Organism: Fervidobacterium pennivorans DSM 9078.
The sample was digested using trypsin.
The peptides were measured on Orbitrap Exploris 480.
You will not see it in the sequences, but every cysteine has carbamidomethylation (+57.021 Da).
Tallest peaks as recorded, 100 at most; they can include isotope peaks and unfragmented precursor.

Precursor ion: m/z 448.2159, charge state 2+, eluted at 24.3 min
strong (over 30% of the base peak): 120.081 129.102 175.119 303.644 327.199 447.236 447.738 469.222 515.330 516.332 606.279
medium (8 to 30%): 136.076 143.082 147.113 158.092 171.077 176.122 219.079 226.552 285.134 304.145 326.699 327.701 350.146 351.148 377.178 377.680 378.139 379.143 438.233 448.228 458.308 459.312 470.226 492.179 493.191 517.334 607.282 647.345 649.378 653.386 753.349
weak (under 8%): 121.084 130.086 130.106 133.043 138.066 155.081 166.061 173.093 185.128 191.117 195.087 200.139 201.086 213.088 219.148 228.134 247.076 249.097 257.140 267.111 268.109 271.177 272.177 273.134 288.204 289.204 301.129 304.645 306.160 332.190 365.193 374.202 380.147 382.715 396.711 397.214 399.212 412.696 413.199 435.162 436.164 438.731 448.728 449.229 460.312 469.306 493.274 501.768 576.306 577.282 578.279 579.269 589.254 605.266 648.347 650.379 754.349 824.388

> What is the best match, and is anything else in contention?
  AAFHYMR 99%

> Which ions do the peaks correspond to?
immonium F = 120.08; immonium F 13C = 121.08; immonium Y = 136.08; b(2) = 143.08; y(1)-NH3 = 158.09; y(1) = 175.12; y(1) 13C = 176.12; y(4)++ = 303.64; y(4)++ 13C = 304.15; y(4)++ 13C2 = 304.65; y(2) = 306.16; y(5)++ = 377.18; y(5)++ 13C = 377.68; y(6)++ = 412.70; y(6)++ 13C = 413.20; y(3) = 469.22; y(3) 13C = 470.23; y(4)-NH3 = 589.25; y(4) = 606.28; y(4) 13C = 607.28; y(5) = 753.35; y(5) 13C = 754.35; y(6) = 824.39

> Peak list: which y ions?
y1, y2, y3, y4, y5 and y6.

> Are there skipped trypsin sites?
Zero.

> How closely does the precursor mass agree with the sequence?
Calc. m/z 448.2158, error +0.2 ppm.

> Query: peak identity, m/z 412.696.
For m/z 412.696, the assignment is y(6)++: the last 6 residues (AFHYMR), charge 2+.